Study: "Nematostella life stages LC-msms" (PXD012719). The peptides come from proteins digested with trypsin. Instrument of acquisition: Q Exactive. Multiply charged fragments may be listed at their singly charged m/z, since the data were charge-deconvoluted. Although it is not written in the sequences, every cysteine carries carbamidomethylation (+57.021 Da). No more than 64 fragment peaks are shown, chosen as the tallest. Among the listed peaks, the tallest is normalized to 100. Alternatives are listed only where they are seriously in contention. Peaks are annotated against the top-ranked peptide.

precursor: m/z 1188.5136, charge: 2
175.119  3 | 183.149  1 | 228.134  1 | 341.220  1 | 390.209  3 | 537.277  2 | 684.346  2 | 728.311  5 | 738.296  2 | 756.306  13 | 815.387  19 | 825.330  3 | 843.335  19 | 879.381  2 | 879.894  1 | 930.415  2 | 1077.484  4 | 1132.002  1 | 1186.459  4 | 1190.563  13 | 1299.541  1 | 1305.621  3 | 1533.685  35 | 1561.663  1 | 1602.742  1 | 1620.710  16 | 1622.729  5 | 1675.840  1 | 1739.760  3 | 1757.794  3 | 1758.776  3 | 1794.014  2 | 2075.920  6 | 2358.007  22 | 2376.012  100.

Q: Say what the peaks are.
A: 175.119 (y1), 390.209 (y4), 537.277 (y5), 684.346 (y6), 728.311 (a9), 738.296 (b9-18), 756.306 (b9), 815.387 (y7), 825.330 (b10-18), 843.335 (b10), 879.381 (y15^2), 930.415 (y8), 1077.484 (y9), 1186.459 (b13), 1190.563 (y10), 1299.541 (b14), 1533.685 (y13), 1620.710 (y14), 1739.760 (y15-18), 1757.794 (y15), 2075.920 (y19), 2376.012 (precursor)

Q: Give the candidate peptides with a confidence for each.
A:
  GGGEGGGFHSPMDIFDMFFGTGR | confident, 99%

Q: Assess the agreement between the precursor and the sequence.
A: The m/z should be 1188.5122 in theory, so the error is +1.1 ppm.